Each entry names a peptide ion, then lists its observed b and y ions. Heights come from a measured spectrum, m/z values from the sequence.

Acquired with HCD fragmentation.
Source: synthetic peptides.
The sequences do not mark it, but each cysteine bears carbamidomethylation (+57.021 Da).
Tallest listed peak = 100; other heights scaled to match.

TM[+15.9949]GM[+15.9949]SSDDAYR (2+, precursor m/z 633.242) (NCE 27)
peak 175.119 7 y1
peak 249.090 48 b2
peak 306.112 11 b3
peak 320.140 1 y5++
peak 338.182 5 y2
peak 409.219 11 y3
peak 453.147 12 b4
peak 480.690 2 y8++
peak 509.201 3 y9++
peak 524.246 9 y4
peak 540.179 2 b5
peak 582.718 20 y10++
peak 627.211 1 b6
peak 639.273 10 y5
peak 726.305 17 y6
peak 742.238 2 b7
peak 813.337 36 y7
peak 857.265 2 b8
peak 928.302 1 b9
peak 960.373 11 y8
peak 1017.394 100 y9
peak 1091.366 1 b10
peak 1164.430 2 y10

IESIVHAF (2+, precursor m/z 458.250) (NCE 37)
peak 166.086 18 y1
peak 243.134 27 b2
peak 330.166 17 b3
peak 374.182 100 y3
peak 473.251 21 y4
peak 673.367 14 y6
peak 802.409 8 y7

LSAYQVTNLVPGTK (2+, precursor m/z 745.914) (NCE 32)
peak 147.113 2 y1
peak 201.123 4 b2
peak 248.160 3 y2
peak 272.160 5 b3
peak 305.182 4 y3
peak 402.235 100 y4
peak 435.224 3 b4
peak 501.303 8 y5
peak 528.806 1 y10++
peak 563.282 3 b5
peak 610.338 1 y11++
peak 614.387 3 y6
peak 662.351 2 b6
peak 728.430 4 y7
peak 763.398 1 b7
peak 829.478 21 y8
peak 877.441 2 b8
peak 928.546 16 y9
peak 990.525 4 b9
peak 1056.605 11 y10
peak 1089.594 1 b10
peak 1219.668 4 y11
peak 1290.705 2 y12
peak 1377.737 2 y13

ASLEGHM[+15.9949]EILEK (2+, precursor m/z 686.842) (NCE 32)
peak 147.113 100 y1
peak 159.076 30 b2
peak 272.160 19 b3
peak 276.155 81 y2
peak 389.239 66 y3
peak 401.203 13 b4
peak 436.184 9 b8++
peak 458.225 25 b5
peak 458.234 25 y7++
peak 486.745 39 y8++
peak 492.726 6 b9++
peak 502.324 28 y4
peak 549.268 4 b10++
peak 551.266 34 y9++
peak 595.283 33 b6
peak 607.808 56 y10++
peak 631.366 22 y5
peak 651.324 50 y11++
peak 742.319 16 b7
peak 778.401 32 y6
peak 871.361 52 b8
peak 915.460 24 y7
peak 972.482 80 y8
peak 984.445 67 b9
peak 1097.530 37 b10
peak 1101.525 43 y9
peak 1214.609 9 y10
peak 1226.572 22 b11
peak 1301.641 2 y11

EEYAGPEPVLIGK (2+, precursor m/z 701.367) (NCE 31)
peak 147.113 32 y1
peak 204.134 55 y2
peak 259.092 61 b2
peak 317.218 21 y3
peak 422.156 14 b3
peak 430.302 20 y4
peak 626.424 44 y6
peak 852.519 58 y8
peak 909.540 100 y9
peak 980.578 40 y10

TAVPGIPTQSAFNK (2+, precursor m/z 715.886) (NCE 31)
peak 147.113 1 y1
peak 173.092 35 b2
peak 261.156 3 y2
peak 272.160 8 b3
peak 369.213 2 b4
peak 408.224 4 y3
peak 426.235 2 b5
peak 446.730 9 y8++
peak 479.261 2 y4
peak 503.272 3 y9++
peak 539.319 3 b6
peak 566.293 5 y5
peak 580.309 36 y11++
peak 629.843 4 y12++
peak 694.352 3 y6
peak 795.400 4 y7
peak 892.452 100 y8
peak 1005.536 4 y9
peak 1062.558 8 y10
peak 1159.611 44 y11
peak 1258.679 1 y12

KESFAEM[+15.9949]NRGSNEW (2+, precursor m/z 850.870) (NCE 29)
peak 205.097 15 y1
peak 258.145 33 b2
peak 334.140 5 y2
peak 345.177 21 b3
peak 448.183 4 y3
peak 492.245 16 b4
peak 535.215 1 y4
peak 555.256 2 b9++
peak 563.282 18 b5
peak 583.767 2 b10++
peak 592.236 3 y5
peak 627.283 5 b11++
peak 678.786 2 y11++
peak 684.304 27 b12++
peak 692.325 22 b6
peak 722.302 3 y12++
peak 748.337 13 y6
peak 748.825 100 b13++
peak 786.823 4 y13++
peak 839.360 4 b7
peak 862.380 25 y7
peak 953.403 2 b8
peak 1009.416 22 y8
peak 1109.504 4 b9
peak 1138.458 27 y9
peak 1209.495 32 y10
peak 1253.558 3 b11
peak 1356.564 9 y11
peak 1443.596 15 y12
peak 1572.638 2 y13

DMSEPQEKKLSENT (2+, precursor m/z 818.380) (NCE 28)
peak 120.066 1 y1
peak 234.108 11 y2
peak 247.075 28 b2
peak 334.107 22 b3
peak 363.151 4 y3
peak 450.183 6 y4
peak 463.149 10 b4
peak 538.783 2 y9++
peak 560.202 1 b5
peak 563.267 4 y5
peak 587.309 100 y10++
peak 593.792 2 b10++
peak 637.308 2 b11++
peak 651.830 9 y11++
peak 691.362 10 y6
peak 695.346 27 y12++
peak 701.830 12 b12++
peak 758.851 22 b13++
peak 760.867 25 y13++
peak 817.303 5 b7
peak 819.457 11 y7
peak 945.398 1 b8
peak 948.500 6 y8
peak 1073.493 5 b9
peak 1076.558 2 y9
peak 1173.611 36 y10
peak 1186.577 8 b10
peak 1273.609 2 b11
peak 1302.654 1 y11

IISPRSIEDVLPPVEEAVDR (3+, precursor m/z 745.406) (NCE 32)
peak 175.119 6 y1
peak 195.111 1 y3++
peak 227.175 4 b2
peak 290.146 1 y2
peak 314.207 1 b3
peak 389.214 1 y3
peak 457.733 10 y8++
peak 460.251 3 y4
peak 506.259 100 y9++
peak 555.811 1 b10++
peak 589.294 3 y5
peak 718.337 5 y6
peak 817.405 5 y7
peak 896.520 1 b8
peak 914.458 24 y8
peak 1004.521 3 y18++
peak 1011.511 77 y9
peak 1110.615 27 b10
peak 1124.595 4 y10
peak 1223.699 29 b11

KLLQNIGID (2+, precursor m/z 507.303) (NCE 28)
peak 134.045 26 y1
peak 242.186 3 b2
peak 247.129 14 y2
peak 299.190 2 b5++
peak 304.150 6 y3
peak 355.270 5 b3
peak 355.732 5 b6++
peak 384.242 23 b7++
peak 417.234 3 y4
peak 440.784 2 b8++
peak 483.329 4 b4
peak 531.277 2 y5
peak 597.372 11 b5
peak 659.336 2 y6
peak 710.456 20 b6
peak 767.477 100 b7
peak 880.561 25 b8

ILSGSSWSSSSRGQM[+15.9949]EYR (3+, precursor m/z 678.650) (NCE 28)
peak 175.119 3 y1
peak 227.175 16 b2
peak 314.207 2 b3
peak 338.182 2 y2
peak 608.772 2 y10++
peak 652.288 7 y11++
peak 745.328 5 y12++
peak 788.844 5 y13++
peak 832.360 6 y14++
peak 860.871 14 y15++
peak 904.387 100 y16++
peak 960.929 15 y17++